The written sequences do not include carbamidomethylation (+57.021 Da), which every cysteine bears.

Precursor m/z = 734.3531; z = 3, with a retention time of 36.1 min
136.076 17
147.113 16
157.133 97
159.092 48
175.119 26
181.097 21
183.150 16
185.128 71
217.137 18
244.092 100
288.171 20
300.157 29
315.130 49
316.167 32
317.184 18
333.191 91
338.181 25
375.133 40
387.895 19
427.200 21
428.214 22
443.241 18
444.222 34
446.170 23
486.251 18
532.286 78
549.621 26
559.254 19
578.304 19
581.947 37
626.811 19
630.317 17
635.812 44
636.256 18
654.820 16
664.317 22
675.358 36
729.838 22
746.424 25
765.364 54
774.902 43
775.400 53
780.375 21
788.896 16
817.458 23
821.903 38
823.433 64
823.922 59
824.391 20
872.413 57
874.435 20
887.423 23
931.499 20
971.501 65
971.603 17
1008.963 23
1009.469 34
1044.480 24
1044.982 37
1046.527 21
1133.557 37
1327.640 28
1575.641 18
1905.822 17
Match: IADQMIAMGHSDNATIAQWK (high)
Formula: C94H149N27O30S2
Mass error: -1.4 ppm
Share of listed intensity explained: 60%
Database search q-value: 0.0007
Precursor neutral mass: 2200.037 Da
Residues whose order the peaks leave open: T15-I16, A17-Q18
Marked peaks: 147.113: y1+, 157.133: a2+, 159.092: imm. W, 185.128: b2+, 244.092: internal DQ, 300.157: b3+, 315.130: internal ADQ, 316.167: y2-NH3+, 333.191: y2+, 375.133: internal DQM, 428.214: b4+, 443.241: y3-H2O+, 444.222: y3-NH3+, 446.170: internal ADQM, 532.286: y4+, 559.254: b5+, 626.811: y11-H2O++, 635.812: y11++, 664.317: y12++, 729.838: y13++, 746.424: y6+, 765.364: y14++, 817.458: y7+, 821.903: y15++, 887.423: y16++, 931.499: y8+, 1008.963: y18++, 1009.469: y18++ isotope, 1044.480: y19++, 1044.982: y19++ isotope, 1046.527: y9+, 1133.557: y10+, 1327.640: y12+

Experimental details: The digesting enzyme was trypsin. Acquired on Orbitrap Fusion.